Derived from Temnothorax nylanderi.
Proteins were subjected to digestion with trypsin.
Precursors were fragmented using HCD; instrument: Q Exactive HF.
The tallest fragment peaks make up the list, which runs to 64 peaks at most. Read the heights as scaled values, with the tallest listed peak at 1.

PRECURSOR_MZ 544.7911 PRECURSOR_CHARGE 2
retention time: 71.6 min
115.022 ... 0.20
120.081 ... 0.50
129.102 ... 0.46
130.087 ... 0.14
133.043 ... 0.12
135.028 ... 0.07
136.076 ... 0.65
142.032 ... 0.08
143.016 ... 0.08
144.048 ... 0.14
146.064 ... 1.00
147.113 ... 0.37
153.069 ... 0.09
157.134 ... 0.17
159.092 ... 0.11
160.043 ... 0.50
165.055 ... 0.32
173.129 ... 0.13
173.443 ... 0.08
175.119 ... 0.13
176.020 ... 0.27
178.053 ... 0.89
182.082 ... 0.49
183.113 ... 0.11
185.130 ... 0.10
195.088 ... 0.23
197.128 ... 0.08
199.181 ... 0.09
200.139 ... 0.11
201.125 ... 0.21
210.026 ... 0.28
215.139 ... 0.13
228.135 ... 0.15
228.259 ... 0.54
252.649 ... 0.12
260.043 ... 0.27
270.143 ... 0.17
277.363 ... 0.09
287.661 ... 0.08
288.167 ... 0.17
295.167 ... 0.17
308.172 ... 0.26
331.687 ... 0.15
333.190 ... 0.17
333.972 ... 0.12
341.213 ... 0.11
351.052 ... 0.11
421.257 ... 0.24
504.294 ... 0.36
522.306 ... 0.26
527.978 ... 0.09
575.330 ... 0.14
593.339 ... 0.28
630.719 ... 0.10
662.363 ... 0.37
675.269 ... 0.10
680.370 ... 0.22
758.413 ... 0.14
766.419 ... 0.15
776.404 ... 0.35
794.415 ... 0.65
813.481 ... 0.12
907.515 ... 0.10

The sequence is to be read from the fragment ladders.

Taking the precursor at m/z 544.7911 with its charge of 2+, we get a neutral mass of 1087.568 Da.

b ions, from the N-terminus, starting at a proton (1.007):
b2 195.088: +194.081 = perhaps G + H (order unknown)
b3 308.172: +113.084 = L/I
b4 421.257: +113.085 = L/I
b5 522.306: +101.049 = T
b6 593.339: +71.033 = A
b7 680.370: +87.031 = S
b8 794.415: +114.045 = N
b9 907.515: +113.100 = L/I
From the final b ion to the full peptide (MH+, water subtracted): 163.05 = Y

So far the sequence reads (194.081 Da)LLTASNLY, with masses in place of the unread parts. Leu and Ile weigh the same, so both are written L.

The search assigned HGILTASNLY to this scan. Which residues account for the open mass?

194.081 = HG (calculated 194.080)
Calculated mass 1087.566 Da; observed 1087.568 Da.

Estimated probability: 99%
Peak identities: 182.082 -> y1 | 295.167 -> y2 | 195.088 -> b2 | 308.172 -> b3 | 421.257 -> b4 | 522.306 -> b5 | 593.339 -> b6 | 680.370 -> b7 | 794.415 -> b8 | 907.515 -> b9 | 504.294 -> b5-H2O | 252.649 -> b5-H2O++ | 575.330 -> b6-H2O | 288.167 -> b6-H2O++ | 662.363 -> b7-H2O | 331.687 -> b7-H2O++ | 776.404 -> b8-H2O | 766.419 -> a8 | 136.076 -> imm Y